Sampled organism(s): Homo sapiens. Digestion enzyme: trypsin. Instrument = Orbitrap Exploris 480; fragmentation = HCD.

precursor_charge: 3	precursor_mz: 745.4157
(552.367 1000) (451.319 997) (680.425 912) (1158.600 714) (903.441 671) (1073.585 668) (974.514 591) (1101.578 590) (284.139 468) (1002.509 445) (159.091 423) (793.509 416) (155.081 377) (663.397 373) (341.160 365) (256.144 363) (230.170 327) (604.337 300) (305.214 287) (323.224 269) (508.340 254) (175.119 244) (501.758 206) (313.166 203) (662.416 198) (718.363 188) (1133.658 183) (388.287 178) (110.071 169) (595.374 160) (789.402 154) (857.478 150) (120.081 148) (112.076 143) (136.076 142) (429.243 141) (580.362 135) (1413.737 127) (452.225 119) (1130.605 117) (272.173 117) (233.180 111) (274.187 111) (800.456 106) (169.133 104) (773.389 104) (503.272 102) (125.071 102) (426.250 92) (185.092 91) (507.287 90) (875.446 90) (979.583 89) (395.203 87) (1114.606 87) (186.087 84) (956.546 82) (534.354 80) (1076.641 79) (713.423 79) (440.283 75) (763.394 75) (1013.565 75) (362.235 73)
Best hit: RQFASQANVVGPWIQTK[TMTpro] - very strong, 99%
Chemical formula: C95[13C]7H161N27[15N]2O27
Calculated monoisotopic mass: 2233.2292 Da
Precursor mass error: -1.8 ppm
Explained intensity: 73%
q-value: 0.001
Source protein: Alpha-actinin-4 (ACTN4, O43707)
Neutral mass: 2233.225 Da
Fragment annotation: 120.081 -> Imm-F, 155.081 -> int GP, 159.091 -> Imm-W, 186.087 -> int AN, 256.144 -> int PW-CO, 284.139 -> int PW, 305.214 -> intact tag, 341.160 -> int GPW, 395.203 -> b7^2, 451.319 -> y1, 452.225 -> b8^2, 501.758 -> b9^2, 503.272 -> b4, 534.354 -> y2-H2O, 552.367 -> y2, 662.416 -> y3-H2O, 663.397 -> y3-NH3, 680.425 -> y3, 718.363 -> b6, 789.402 -> b7, 793.509 -> y4, 857.478 -> y13-H2O^2, 875.446 -> a8, 903.441 -> b8, 974.514 -> a9, 979.583 -> y5, 1002.509 -> b9, 1073.585 -> a10, 1076.641 -> y6, 1101.578 -> b10, 1130.605 -> a11, 1133.658 -> y7, 1158.600 -> b11